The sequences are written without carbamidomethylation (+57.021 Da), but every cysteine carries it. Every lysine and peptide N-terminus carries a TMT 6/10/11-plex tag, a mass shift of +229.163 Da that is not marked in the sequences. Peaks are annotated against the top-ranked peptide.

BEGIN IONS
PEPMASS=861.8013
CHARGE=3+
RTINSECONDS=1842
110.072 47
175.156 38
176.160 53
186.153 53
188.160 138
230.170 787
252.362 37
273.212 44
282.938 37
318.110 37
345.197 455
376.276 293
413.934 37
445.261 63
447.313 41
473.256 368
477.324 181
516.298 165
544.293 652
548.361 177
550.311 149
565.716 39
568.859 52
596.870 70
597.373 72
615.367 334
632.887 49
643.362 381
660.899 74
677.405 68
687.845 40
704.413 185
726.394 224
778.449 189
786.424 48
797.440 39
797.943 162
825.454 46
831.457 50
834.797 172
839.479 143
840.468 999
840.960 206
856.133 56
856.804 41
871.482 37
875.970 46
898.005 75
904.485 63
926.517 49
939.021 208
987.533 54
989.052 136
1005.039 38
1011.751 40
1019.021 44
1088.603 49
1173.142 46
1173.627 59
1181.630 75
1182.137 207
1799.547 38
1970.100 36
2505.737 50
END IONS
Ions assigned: y1 376.28, y2 477.32, y3 548.36, y4 677.41, y5 778.45, y7²⁺ 596.87, y9²⁺ 660.90, y10²⁺ 704.41, y12²⁺ 797.44, y13²⁺ 840.96, b1 345.20, b2 473.26, b3 544.29, b4 643.36, b5-CH4SO 726.39, b6-CH4SO 839.48, b7-CH4SO 926.52, a2 445.26, a3 516.30, a4 615.37, prec-CH4SO³⁺ 840.47, prec-NH3³⁺ 856.13, cleaved tag 230.17, y7²⁺ 13C 597.37
Ranking:
#1 DQAVM(ox)ISGESGAGKTEATK, probability 99%
Mods: oxidation on M5
Chemical formula: C100[13C]12H190N25[15N]3O38S
Error: -0.4 ppm
Matched intensity: 70%
Backbone bonds with an ion: 14 of 18
Species: Mus musculus
Observed mass: 2582.382 Da

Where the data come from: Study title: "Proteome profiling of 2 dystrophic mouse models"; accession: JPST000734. This sample is of Mus musculus origin. Sample details: strain: C57BL/6 background; material: tibialis anterior muscle; health: mixed: healthy and Duchenne muscular dystrophy models; multiplexed genotypes: wild type, mdx, mdx52 (3 mice each); fraction: IEF fraction 56. Enzymatic digestion was performed using trypsin. Instrument: Q Exactive; fragmentation: HCD.